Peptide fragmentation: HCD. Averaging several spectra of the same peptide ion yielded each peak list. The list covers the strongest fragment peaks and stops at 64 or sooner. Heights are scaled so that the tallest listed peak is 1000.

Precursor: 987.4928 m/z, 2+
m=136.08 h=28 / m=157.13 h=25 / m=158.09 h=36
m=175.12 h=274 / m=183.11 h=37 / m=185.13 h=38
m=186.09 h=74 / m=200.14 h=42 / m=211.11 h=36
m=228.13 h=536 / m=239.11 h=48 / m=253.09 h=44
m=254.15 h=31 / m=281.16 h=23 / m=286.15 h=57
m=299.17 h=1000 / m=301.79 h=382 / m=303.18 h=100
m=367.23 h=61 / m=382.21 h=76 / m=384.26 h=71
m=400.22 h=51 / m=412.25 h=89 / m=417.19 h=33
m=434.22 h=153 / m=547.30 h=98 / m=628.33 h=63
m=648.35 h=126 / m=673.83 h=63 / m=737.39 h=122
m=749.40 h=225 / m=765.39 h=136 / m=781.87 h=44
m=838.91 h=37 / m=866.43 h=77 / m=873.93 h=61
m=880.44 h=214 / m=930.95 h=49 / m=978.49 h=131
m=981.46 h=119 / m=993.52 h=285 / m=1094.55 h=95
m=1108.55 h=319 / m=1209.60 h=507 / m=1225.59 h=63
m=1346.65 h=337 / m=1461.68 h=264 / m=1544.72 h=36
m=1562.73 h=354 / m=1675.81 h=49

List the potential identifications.
INALTDHTDLMTTLMQR
Conf.: 99%

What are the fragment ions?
[(157.13, "int. AL-28"), (158.09, "y1-17"), (175.12, "y1"), (185.13, "int. AL"), (186.09, "int. NA"), (200.14, "a2"), (211.11, "b2-17"), (228.13, "b2"), (239.11, "int. HT"), (253.09, "int. DH"), (281.16, "b3-18"), (286.15, "y2-17"), (299.17, "b3"), (303.18, "y2"), (384.26, "a4"), (400.22, "int. NALT"), (412.25, "b4"), (417.19, "y3-17"), (434.22, "y3"), (547.30, "y4"), (628.33, "b6"), (648.35, "y5"), (673.83, "y11^2+"), (737.39, "a7"), (749.40, "y6"), (765.39, "b7"), (781.87, "y13^2+"), (866.43, "b8"), (873.93, "y15^2+"), (880.44, "y7"), (930.95, "y16^2+"), (978.49, "p-18^2+"), (981.46, "b9"), (993.52, "y8"), (1094.55, "b10"), (1108.55, "y9"), (1209.60, "y10"), (1225.59, "b11"), (1346.65, "y11"), (1461.68, "y12"), (1544.72, "y13-18"), (1562.73, "y13"), (1675.81, "y14")]

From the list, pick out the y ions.
y1, y2, y3, y4, y5, y6, y7, y8, y9, y10, y11, y12, y13, y14, y15 and y16.

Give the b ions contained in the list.
b2, b3, b4, b6, b7, b8, b9, b10 and b11.

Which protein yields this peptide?
Inner membrane protein YejM (yejM, P0AD27), residues 485 to 501.